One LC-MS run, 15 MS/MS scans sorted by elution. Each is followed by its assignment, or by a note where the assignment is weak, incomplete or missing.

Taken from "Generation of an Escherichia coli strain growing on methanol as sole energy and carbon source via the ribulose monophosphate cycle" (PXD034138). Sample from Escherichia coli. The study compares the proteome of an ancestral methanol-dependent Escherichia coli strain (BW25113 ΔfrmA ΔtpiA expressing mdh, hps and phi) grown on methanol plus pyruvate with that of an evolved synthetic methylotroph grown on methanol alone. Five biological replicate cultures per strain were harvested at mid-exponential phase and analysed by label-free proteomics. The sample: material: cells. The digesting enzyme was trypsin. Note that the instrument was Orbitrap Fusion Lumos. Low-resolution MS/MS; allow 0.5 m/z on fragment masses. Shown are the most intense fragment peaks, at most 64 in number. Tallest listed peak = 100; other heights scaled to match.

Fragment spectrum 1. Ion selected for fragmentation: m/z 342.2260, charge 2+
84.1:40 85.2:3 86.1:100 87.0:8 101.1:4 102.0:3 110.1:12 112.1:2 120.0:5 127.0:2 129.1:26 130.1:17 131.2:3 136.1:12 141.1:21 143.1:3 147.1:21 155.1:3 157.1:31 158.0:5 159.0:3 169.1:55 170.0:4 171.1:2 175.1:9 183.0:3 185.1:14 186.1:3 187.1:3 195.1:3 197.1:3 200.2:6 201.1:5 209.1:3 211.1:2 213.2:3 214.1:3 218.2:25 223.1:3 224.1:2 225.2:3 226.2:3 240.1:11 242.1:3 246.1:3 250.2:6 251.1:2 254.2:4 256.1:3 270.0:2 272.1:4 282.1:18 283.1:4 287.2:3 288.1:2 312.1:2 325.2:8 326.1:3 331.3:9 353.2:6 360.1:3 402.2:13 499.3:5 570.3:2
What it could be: {"IAPAIAK": 0.90}
Monoisotopic mass: 682.4378 Da; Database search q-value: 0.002; Species: Escherichia coli
Fragment ions: a2 at 157.1 | y1-H2O at 129.1 | y2 at 218.2 | y1 at 147.1 | b3 at 282.1 | b2 at 185.1 | y4 at 402.2 | y3 at 331.3 | b4 at 353.2 | y2-H2O at 200.2 | y5 at 499.3 | a3 at 254.2 | y6 at 570.3

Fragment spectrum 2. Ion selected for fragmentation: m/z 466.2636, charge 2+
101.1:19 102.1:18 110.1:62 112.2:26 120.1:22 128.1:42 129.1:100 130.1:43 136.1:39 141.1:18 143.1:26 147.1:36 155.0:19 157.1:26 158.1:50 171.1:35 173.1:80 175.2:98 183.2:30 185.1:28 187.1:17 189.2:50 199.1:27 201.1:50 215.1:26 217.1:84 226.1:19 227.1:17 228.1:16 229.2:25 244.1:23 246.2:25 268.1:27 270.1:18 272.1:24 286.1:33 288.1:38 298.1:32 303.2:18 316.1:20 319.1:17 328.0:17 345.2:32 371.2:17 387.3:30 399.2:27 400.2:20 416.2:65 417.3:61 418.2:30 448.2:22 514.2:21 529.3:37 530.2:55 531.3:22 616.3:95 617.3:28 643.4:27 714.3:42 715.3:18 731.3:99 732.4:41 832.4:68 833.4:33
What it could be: {"VTDSLAVAR": 0.98}
Monoisotopic mass: 930.5134 Da; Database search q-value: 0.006; Species: Escherichia coli
Fragment ions: y7 at 731.3 | y1 at 175.2 | y6 at 616.3 | a2 at 173.1 | y8 at 832.4 | y4 at 416.2 | b2 at 201.1 | y7+i at 732.4 | a3 at 288.1 | y5 at 529.3 | y8+i at 833.4 | y3 at 345.2 | b3-H2O at 298.1 | b2-H2O at 183.2 | y6+i at 617.3 | y4-NH3 at 399.2 | y1-H2O at 157.1 | y2 at 246.2 | b3 at 316.1

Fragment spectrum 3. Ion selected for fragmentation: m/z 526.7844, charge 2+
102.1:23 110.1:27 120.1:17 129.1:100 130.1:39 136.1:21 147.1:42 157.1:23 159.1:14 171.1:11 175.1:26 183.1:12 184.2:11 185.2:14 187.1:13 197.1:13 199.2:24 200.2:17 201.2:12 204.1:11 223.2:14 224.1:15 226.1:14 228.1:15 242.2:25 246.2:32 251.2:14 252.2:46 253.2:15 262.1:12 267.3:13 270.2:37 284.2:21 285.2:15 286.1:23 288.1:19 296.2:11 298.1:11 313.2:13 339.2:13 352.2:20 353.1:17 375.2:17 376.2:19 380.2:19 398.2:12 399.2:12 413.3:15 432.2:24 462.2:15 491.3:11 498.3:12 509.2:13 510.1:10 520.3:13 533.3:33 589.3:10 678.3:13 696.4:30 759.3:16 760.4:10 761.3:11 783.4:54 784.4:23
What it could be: not identified

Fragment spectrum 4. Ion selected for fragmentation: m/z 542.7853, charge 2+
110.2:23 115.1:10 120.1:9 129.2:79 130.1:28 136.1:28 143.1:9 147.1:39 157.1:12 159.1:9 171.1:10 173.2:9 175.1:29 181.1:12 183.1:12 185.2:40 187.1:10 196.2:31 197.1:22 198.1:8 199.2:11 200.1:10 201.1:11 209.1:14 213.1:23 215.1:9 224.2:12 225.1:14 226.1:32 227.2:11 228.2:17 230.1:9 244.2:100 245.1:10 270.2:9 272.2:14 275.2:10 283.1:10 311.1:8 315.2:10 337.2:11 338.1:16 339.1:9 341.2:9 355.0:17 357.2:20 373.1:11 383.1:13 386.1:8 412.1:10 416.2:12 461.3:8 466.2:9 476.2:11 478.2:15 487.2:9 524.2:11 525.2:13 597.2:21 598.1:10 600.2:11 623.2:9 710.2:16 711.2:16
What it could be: {"QNEENLLPK": 0.65}
Fragment ions: y2 at 244.2 | y1-H2O at 129.2 | y1 at 147.1 | y2-H2O or b2-NH3 at 226.1 | b5-H2O at 597.2 | y3 at 357.2 | b3-NH3 at 355.0 | b2-H2O at 225.1 | b5-H2O+i at 598.1 | a2 at 215.1

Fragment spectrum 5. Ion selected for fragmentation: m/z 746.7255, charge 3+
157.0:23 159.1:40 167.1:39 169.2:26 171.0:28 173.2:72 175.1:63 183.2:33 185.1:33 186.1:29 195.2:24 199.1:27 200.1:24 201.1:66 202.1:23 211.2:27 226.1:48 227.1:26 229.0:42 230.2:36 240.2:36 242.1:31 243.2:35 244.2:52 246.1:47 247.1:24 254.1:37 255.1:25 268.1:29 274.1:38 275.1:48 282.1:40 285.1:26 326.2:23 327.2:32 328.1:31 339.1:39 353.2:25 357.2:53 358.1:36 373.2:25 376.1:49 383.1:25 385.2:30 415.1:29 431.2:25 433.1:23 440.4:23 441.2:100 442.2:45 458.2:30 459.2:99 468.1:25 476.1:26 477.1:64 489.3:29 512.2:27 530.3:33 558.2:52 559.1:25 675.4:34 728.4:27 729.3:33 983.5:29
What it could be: none found

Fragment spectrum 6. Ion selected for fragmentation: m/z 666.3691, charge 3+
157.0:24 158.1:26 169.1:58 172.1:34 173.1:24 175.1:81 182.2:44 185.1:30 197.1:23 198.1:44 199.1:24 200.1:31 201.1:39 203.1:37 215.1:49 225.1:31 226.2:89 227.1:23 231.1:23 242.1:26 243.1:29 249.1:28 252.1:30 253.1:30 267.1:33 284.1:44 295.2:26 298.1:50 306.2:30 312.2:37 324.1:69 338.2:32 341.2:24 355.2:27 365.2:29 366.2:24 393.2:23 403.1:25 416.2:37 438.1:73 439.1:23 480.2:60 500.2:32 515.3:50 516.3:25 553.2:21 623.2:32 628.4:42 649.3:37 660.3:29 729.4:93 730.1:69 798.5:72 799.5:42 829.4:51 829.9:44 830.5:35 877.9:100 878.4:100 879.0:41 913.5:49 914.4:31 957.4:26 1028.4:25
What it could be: none found

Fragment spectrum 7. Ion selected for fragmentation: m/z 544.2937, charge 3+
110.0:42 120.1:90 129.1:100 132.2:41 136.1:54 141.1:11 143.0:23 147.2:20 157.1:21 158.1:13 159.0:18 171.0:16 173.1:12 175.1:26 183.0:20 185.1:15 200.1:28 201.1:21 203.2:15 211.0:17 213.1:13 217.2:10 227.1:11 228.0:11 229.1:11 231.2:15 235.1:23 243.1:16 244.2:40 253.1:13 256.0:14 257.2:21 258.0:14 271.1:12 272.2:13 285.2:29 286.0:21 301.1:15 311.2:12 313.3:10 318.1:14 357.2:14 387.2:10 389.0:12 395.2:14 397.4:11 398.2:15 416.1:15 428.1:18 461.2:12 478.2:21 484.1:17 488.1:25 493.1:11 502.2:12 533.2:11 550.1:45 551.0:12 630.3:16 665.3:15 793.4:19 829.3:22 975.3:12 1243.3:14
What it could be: {"AGQHRYQRAFIQR": 0.75}
Fragment ions: b2 at 129.1 | Imm-F at 120.1 | Imm-Y at 136.1 | b5 at 550.1 | Imm-H at 110.0 | y2-H2O at 285.2 | y1 at 175.1 | y1-H2O at 157.1 | b3 at 257.2 | y3-H2O at 398.2 | b11²⁺ at 665.3 | y3 at 416.1 | b6²⁺ or b9³⁺ at 357.2 | b5+i at 551.0 | a3 at 229.1

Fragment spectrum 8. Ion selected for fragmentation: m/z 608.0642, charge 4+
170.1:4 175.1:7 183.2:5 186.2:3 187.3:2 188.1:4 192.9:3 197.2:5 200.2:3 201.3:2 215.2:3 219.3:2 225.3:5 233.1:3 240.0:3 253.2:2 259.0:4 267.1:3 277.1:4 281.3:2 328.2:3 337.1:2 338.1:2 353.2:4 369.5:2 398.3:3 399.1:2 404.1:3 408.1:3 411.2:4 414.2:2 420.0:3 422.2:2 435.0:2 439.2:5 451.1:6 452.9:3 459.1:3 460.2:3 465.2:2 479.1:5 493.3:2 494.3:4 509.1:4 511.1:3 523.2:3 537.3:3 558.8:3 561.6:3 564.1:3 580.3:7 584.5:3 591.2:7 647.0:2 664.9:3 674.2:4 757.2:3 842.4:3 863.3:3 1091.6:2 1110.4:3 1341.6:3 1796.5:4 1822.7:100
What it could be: none found

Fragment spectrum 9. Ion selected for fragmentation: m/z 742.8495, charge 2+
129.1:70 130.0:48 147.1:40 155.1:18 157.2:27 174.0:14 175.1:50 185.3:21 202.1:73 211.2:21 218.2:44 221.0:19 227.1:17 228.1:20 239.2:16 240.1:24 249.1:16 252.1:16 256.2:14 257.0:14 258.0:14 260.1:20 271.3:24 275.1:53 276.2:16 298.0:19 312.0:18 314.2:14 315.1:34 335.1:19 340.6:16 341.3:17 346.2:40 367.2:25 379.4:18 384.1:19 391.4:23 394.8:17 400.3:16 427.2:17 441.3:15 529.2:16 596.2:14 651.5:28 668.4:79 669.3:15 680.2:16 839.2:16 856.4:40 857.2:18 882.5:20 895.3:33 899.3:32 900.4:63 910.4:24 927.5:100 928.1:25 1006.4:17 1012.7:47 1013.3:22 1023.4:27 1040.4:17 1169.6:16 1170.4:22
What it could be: {"SNLFQGSWNFER": 0.80}
Fragment ions: b2 at 202.1 | y1 at 175.1 | b3 at 315.1 | y7 at 895.3 | y8 at 1023.4 | y9 at 1170.4 | b3-NH3 at 298.0 | a2 at 174.0

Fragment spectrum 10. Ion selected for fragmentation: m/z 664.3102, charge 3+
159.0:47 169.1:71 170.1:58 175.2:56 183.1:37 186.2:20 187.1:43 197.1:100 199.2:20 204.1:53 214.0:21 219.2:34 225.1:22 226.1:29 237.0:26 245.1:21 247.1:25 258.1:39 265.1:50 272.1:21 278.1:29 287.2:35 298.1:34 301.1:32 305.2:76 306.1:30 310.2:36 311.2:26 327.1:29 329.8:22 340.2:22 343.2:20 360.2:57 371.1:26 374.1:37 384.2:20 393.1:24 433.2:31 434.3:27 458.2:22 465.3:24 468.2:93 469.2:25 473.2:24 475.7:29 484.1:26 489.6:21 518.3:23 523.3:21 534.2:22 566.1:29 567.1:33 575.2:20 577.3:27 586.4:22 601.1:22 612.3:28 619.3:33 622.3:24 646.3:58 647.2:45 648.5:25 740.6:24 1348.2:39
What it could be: none found

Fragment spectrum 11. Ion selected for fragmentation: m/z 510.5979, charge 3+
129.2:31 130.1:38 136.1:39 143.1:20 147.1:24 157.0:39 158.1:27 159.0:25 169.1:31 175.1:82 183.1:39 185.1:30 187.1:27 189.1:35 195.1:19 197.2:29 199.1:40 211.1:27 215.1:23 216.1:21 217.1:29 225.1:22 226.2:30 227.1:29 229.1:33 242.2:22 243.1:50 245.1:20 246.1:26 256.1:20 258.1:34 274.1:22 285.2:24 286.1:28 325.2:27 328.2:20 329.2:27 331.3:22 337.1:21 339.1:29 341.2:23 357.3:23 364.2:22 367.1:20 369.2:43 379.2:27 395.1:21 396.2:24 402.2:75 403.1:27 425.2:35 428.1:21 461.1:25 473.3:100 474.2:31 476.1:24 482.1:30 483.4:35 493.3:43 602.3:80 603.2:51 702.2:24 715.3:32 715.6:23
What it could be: {"SEEDVAALLEAGVAR": 0.99}
Monoisotopic mass: 1528.7733 Da; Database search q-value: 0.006; Species: Escherichia coli
Fragment ions: y5 at 473.3 | y1 at 175.1 | y6 at 602.3 | y4 at 402.2 | y1-H2O at 157.0 | a2 at 189.1 | y7 at 715.3 | y5+i at 474.2 | b2 at 217.1 | y4+i at 403.1 | y2 at 246.1 | b4 at 461.1 | b7 at 702.2 | b3-H2O or y3-NH3 at 328.2

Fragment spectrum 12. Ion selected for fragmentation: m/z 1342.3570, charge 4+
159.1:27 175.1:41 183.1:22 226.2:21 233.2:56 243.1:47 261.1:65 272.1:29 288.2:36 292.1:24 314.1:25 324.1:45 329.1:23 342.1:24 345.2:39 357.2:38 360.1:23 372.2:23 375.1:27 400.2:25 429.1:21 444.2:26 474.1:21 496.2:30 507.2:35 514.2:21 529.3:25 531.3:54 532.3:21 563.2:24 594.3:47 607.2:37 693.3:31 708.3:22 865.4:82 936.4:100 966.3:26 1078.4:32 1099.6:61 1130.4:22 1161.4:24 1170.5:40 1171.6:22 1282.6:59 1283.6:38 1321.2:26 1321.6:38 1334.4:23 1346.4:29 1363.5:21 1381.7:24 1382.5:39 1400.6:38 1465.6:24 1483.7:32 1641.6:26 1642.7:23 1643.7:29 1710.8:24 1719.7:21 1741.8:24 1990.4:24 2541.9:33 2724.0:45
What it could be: no peptide assigned

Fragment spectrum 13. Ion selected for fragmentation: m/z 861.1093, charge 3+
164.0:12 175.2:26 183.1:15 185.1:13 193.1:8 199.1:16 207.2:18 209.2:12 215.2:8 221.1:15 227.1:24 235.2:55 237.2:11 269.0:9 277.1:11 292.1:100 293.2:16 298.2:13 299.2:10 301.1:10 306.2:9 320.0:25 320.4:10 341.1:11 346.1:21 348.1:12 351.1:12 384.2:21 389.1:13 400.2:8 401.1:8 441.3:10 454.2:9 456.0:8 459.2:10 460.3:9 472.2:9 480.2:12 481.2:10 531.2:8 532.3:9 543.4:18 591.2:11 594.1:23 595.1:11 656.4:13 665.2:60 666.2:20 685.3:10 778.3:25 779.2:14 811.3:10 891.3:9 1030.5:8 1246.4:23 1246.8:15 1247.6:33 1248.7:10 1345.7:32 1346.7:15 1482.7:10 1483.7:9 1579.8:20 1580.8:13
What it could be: unknown

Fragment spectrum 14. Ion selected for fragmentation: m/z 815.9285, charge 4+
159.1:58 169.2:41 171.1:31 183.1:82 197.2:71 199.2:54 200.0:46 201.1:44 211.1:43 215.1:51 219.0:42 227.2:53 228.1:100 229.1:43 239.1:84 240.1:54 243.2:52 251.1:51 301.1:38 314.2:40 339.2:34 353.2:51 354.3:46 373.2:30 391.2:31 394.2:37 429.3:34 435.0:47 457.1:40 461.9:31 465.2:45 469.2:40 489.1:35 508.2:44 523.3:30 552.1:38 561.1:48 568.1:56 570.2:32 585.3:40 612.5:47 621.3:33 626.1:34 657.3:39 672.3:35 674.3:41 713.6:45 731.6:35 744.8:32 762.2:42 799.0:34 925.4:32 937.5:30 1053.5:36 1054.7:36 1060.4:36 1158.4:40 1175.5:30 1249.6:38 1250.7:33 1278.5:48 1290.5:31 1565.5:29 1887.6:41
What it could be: no peptide assigned

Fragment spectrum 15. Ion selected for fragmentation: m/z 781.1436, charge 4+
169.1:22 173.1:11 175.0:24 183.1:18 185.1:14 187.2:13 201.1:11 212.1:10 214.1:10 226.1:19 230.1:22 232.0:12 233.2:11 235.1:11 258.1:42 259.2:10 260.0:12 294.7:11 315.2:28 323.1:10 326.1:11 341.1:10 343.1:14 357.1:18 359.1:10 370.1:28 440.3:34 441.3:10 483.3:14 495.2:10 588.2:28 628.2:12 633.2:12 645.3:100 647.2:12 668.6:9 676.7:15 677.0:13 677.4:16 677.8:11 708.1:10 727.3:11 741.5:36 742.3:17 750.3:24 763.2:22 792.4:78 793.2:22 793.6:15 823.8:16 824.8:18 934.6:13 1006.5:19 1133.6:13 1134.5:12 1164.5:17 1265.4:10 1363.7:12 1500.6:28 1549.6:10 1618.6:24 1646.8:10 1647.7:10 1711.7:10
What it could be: no peptide assigned